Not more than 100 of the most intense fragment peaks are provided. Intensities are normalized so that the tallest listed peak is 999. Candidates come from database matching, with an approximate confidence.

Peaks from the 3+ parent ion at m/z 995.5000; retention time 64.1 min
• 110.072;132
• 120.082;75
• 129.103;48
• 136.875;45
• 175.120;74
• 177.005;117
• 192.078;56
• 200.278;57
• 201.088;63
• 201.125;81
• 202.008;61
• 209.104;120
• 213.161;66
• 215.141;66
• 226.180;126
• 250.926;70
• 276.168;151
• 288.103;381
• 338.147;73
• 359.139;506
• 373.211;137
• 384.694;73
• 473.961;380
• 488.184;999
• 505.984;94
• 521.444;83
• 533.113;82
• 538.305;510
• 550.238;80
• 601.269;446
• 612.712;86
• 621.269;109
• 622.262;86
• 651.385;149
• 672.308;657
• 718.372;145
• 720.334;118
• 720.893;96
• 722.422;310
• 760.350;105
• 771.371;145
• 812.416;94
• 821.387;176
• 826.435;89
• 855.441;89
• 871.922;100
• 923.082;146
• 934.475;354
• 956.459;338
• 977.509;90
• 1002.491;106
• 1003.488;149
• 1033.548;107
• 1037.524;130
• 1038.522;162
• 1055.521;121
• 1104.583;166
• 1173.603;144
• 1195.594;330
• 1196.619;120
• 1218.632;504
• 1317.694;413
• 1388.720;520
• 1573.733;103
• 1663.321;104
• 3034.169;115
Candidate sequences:
1. (carb)-KVVNSC(cam)HRQMAEIAVNAVLTVADMER: 85%
Elemental formula: C123H210N40O40S3
Precursor mass error: -0.3 ppm
Protein match: T-complex protein 1 subunit epsilon (CCT5, P48643)
Location: 176-201
Organism: Homo sapiens
Observed mass: 2983.478 Da
Stretches of unproven order: K1-I13, D23-E25
What each peak is:
y1 175.120
y4 550.238
y5 621.269
y6 720.334
y7 821.387
y8 934.475
y9 1033.548
y10 1104.583
y11 1218.632
y12 1317.694
y13 1388.720
y3-H2O++ 209.104
b21-H2O++ 1173.603
imm H 110.072

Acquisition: Sample origin: Homo sapiens. Fragmentation mode: HCD.